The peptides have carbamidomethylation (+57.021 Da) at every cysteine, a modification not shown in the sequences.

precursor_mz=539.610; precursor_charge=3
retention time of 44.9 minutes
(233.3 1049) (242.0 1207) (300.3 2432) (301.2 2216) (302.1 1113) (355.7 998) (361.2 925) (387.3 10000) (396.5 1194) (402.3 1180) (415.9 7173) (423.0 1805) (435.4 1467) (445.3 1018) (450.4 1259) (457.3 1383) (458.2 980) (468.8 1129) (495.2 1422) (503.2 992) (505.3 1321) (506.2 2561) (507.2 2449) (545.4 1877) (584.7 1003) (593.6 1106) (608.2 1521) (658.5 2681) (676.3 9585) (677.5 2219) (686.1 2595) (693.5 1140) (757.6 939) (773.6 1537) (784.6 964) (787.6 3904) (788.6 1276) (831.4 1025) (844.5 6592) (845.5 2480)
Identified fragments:
  450.4 y4
  676.3 y6
  773.6 y7
  387.3 y7++
  415.9 y8++
  593.6 y11++
  545.4 b4
  658.5 b5
  787.6 b6
  844.5 b7
  423.0 b7++
  693.5 b12++
  361.2 y3-H2O
  677.5 y6 M+1
  788.6 b6 M+1
  845.5 b7 M+1
Candidate peptides:
- RFQLLEGPPEAM(ox)GR 0.99
Elemental formula: C70H113N21O21S
Intensity explained: 62%
Bonds covered: 8 of 13
Residues the ladder does not order: R1-Q3, P9-E10, A11-M12, G13-R14

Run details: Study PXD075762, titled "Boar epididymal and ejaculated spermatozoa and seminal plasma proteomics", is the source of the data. The sample is from Sus scrofa domesticus. Recorded for this sample: strain: Pietrain; material: epididymal spermatozoa; health: mature fertile; fraction: gel band 19; extract: SDS extraction, SDS-PAGE in-gel tryptic digest. Enzymatic digestion was performed using trypsin. Instrument: LTQ Orbitrap Velos (fragmentation by CID). Fragment tolerance: 0.5 m/z.